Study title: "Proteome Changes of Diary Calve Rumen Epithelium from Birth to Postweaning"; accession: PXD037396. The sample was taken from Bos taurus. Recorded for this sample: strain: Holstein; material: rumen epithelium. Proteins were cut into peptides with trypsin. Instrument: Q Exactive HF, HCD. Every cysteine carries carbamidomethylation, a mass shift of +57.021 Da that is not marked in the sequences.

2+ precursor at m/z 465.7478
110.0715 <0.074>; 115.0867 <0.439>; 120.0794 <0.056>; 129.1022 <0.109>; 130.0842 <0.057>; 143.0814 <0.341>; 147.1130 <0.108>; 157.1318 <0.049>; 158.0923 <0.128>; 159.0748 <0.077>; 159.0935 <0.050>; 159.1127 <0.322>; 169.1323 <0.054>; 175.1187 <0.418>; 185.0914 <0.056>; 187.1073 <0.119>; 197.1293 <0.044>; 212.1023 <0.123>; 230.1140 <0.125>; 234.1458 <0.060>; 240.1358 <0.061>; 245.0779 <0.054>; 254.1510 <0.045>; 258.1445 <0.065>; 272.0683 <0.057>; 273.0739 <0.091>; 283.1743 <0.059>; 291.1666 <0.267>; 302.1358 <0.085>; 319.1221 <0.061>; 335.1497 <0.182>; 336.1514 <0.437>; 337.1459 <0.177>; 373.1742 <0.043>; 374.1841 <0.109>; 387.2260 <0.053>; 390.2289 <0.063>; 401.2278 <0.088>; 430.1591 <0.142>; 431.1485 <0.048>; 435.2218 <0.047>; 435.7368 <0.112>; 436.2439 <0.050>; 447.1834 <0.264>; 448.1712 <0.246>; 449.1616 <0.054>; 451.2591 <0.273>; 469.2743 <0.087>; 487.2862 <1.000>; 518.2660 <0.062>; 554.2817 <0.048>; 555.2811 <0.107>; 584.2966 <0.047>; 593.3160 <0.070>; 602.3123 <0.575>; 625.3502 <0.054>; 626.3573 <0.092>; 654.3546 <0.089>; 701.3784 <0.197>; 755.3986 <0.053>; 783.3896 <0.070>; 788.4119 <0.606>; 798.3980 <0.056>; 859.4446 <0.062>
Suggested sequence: AASVDPVGSK (very high)
Modified residues: none | Molecular formula: C39H67N11O15 | Theoretical neutral mass: 929.4818 Da | Precursor error: -0.8 ppm | Matched intensity: 55% | Bond coverage: 9 of 9 | Protein: D-beta-hydroxybutyrate dehydrogenase, mitochondrial (BDH1, Q02337) | Taxon: Bos taurus | Precursor neutral mass: 929.481 Da
Labelled peaks:
115.09,a(2)+
129.10,y(1)-H2O+
130.08,y(1)-NH3+
143.08,b(2)+
147.11,y(1)+
159.07,internal AS
159.11,internal SV-CO
169.13,internal PV-CO
187.11,internal SV
197.13,internal PV
212.10,b(3)-H2O+
230.11,b(3)+
234.15,y(2)+
240.14,internal ASV-H2O
254.15,internal PVG
258.14,internal ASV
291.17,y(3)+
302.14,internal SVD
390.23,y(4)+
469.27,y(5)-H2O+
487.29,y(5)+
584.30,y(6)-H2O+
602.31,y(6)+
701.38,y(7)+
788.41,y(8)+
859.44,y(9)+